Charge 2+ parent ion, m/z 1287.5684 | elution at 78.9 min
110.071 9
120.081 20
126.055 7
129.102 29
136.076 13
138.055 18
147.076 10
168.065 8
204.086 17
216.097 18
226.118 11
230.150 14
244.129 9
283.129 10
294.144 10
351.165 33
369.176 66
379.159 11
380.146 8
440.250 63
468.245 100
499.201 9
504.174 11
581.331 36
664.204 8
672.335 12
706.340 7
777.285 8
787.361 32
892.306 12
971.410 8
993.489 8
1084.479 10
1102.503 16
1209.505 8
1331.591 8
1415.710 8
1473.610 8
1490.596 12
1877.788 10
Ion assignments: {"y2 +TY": 283.129, "y5 +KFN": 672.335, "y6 +D": 787.361, "y9 +DSI": 1102.503, "b4": 369.176, "b5 +V": 468.245, "b6 +L": 581.331, "b9 +DDC[+57.0215]": 971.410, "y3-18": 379.159, "y3-17": 380.146, "y12-17": 1473.610, "b3-18": 294.144, "b4-18": 351.165, "a5": 440.250, "int. NT": 216.097, "int. DK": 244.129, "int. LDDC[+57.0215]": 504.174, "immonium F": 120.081, "immonium Y": 136.076}
Likeliest peptide: [-17.0265]-QVTGVLDDC[+57.0215]LC[+57.0215]DIDSIDKFNTY
Probability correct: 90%
Other contenders: none in contention
Theoretical neutral mass: 2573.1302 Da; Intensity explained: 68%; Bonds covered: 8 of 21; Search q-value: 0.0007; From protein: ERO1-like protein beta (Ero1b, Q8R2E9); Position in protein: 34-55; Taxon: Mus musculus; Precursor neutral mass: 2573.122 Da; Residues whose order the peaks leave open: Q1-G4, D7-C9, L10-I13, D14-I16, K18-N20, T21-Y22

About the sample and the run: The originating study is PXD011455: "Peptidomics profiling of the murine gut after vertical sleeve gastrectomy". Taxonomy: Mus musculus. Sample conditions: extract: 80% acetonitrile supernatant, HLB solid phase extraction, reduced and alkylated peptides. The peptides went into the measurement without being digested by a protease. Mass spectrometer: Q Exactive.